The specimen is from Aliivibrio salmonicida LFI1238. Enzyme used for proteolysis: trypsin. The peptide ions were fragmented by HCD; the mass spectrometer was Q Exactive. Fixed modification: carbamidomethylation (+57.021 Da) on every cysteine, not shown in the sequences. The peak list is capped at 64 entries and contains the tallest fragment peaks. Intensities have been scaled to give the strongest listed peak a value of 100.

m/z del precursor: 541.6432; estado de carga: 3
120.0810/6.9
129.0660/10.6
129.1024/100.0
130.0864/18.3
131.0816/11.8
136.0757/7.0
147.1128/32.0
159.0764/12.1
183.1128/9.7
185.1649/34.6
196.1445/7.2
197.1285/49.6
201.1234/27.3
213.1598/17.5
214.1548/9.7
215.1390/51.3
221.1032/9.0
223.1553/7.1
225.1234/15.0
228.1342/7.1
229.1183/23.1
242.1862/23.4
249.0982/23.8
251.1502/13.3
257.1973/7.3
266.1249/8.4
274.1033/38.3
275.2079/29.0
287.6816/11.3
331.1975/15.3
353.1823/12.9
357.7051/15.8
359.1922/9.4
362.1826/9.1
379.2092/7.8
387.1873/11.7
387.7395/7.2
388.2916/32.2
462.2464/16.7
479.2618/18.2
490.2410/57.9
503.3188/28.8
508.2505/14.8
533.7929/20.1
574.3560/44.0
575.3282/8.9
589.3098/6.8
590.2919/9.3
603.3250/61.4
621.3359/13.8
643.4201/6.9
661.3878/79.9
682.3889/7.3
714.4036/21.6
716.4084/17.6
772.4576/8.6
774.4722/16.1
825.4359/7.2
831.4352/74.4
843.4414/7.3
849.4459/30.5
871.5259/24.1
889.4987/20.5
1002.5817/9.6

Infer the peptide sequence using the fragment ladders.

Precursor record: m/z 541.6432 | charge 3+ | neutral mass 1621.908 Da.

y series, C-terminal residue first, counted from water plus a proton (19.018):
y1 147.1128: +128.0950 = K
y2 275.2079: +128.0951 = K
y3 388.2916: +113.0837 = L/I
y4 503.3188: +115.0272 = D
y5 574.3560: +71.0372 = A
y6 661.3878: +87.0318 = S
y7 774.4722: +113.0844 = L/I
y8 889.4987: +115.0265 = D
y9 1002.5817: +113.0830 = L/I
Going from the last y ion to the whole peptide (MH+): 620.33 = unidentified residues

Start at 1.007 (a proton) and follow the b series from the N-terminus:
b(n) 508.2505: +507.2432 = unidentified residues
b(n) 621.3359: +113.0854 = L/I
b(n) 849.4459: +228.1100 = tentatively D + L/I, or E + V, or M + P, order unknown

What the steps support is [gap 507.2432]LLDLSADLKK; they leave the rest open. Mass does not tell L from I, so L stands for either.

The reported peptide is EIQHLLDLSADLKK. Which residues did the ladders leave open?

- EIQH: calculated 507.244, observed 507.2432
Peptide mass: 1621.904 Da (calculated).

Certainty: very high, 99%
Ions assigned:
y1-H2O 129.10
y1-NH3 130.09
internal SA-CO 131.08
y1 147.11
internal SA 159.08
internal LS-H2O 183.11
internal LS 201.12
a2 215.14
internal HL-CO 223.16
b2-H2O 225.12
internal LD 229.12
internal LK 242.19
internal HL 251.15
y2-H2O 257.20
internal QH 266.12
internal SAD 274.10
y2 275.21
y5++ 287.68
y6++ 331.20
b3-H2O 353.18
internal IQH 379.21
internal DLSA 387.19
y7++ 387.74
y3 388.29
internal HLLD 479.26
b4-H2O 490.24
y4 503.32
b4 508.25
y5 574.36
b5-H2O 603.33
b5 621.34
y6 661.39
y12-NH3++ 682.39
b6-H2O 716.41
y7 774.47
b7-H2O 831.44
b7 849.45
y8 889.50
y9 1002.58